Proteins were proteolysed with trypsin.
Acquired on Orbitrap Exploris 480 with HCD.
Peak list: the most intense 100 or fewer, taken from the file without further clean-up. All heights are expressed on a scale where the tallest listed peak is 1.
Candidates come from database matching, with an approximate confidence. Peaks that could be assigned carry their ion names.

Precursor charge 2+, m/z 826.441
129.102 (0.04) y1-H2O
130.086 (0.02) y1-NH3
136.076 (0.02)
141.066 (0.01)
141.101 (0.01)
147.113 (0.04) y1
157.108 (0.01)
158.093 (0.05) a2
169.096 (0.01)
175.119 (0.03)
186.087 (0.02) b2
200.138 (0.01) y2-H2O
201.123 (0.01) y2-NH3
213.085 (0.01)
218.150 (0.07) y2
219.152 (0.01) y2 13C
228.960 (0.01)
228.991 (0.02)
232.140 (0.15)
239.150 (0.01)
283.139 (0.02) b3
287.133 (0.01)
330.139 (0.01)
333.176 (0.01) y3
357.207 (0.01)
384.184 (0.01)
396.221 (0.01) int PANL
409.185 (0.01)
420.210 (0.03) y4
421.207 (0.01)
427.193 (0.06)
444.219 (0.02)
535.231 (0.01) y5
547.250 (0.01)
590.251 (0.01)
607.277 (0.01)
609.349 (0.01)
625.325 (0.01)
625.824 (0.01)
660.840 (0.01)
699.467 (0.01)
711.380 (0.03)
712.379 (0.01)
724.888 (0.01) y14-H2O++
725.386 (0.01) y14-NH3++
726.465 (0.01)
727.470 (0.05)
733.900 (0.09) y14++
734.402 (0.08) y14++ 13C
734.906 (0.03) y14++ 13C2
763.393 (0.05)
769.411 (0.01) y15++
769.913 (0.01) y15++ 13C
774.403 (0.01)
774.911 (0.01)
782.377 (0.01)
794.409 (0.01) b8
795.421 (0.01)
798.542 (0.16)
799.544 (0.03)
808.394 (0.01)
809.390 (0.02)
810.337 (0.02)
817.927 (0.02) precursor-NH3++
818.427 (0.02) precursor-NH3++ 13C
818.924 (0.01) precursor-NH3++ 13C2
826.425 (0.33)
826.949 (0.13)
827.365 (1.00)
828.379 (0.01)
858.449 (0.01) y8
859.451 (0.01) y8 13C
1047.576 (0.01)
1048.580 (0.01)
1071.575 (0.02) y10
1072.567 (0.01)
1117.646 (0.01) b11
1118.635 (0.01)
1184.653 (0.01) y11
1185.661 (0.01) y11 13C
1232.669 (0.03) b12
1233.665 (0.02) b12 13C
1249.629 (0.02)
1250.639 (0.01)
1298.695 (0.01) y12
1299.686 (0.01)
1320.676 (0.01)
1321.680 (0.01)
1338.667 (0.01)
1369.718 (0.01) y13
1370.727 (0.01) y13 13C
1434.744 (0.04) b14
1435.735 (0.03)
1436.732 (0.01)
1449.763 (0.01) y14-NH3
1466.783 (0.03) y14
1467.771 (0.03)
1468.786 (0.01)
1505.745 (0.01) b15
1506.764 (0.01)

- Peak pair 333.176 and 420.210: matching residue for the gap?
  Peak-to-peak difference 87.034; matches serine (S), residue mass 87.032.

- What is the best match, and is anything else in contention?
  NAPANLGRPILDSDAK [very strong]

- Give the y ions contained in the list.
  y1, y2, y3, y4, y5, y8, y10, y11, y12, y13, y14 and y15.

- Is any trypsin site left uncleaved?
  No site was missed.

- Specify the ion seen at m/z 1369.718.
  That's y13 at m/z 1369.718, in other words the last 13 residues (ANLGRPILDSDAK), charge 1+.

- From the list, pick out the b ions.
  b2, b3, b8, b11, b12, b14 and b15.